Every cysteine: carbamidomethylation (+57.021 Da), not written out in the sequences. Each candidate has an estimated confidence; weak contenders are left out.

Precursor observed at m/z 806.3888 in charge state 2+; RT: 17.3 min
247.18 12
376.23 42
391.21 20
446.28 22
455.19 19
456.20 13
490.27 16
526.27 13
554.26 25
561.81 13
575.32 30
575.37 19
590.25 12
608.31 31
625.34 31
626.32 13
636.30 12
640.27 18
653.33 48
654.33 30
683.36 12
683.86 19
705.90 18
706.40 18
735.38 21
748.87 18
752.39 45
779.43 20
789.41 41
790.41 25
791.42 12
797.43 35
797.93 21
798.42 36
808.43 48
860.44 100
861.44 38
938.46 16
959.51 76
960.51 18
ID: VFENYVADVEVDGR
Conf.: 99%
PTMs: none
Precursor mass error: +3.3 ppm
Backbone bonds with an ion: 9 of 13
Source protein: GTP-binding protein RHO1 (RHO1, P06780)
Position in protein: 43-56
Observed mass: 1610.763 Da
Cleavage: one end was not made by the enzyme
Matched peaks: 860.44 -> y_8; 959.51 -> y_9; 653.33 -> b_5; 752.39 -> b_6; 376.23 -> b_3; 789.41 -> y_7; 861.44 -> y_8 13C; 797.43 -> precursor-H2O^2; 625.34 -> a_5; 575.32 -> y_5; 790.41 -> y_7 13C; 446.28 -> y_4; 735.38 -> b_6-NH3; 960.51 -> y_9 13C; 490.27 -> b_4; 938.46 -> b_8; 561.81 -> y_10^2; 636.30 -> b_5-NH3; 247.18 -> b_2; 683.36 -> y_12^2

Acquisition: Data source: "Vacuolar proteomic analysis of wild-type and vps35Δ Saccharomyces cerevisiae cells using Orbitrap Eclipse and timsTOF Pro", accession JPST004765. Sample origin: Saccharomyces cerevisiae. Sample conditions: strain: BY4741; material: isolated vacuoles; genotype: vps35 deletion; time: stationary phase. Digest: trypsin. The fragment scans are low resolution (about ±0.5 m/z).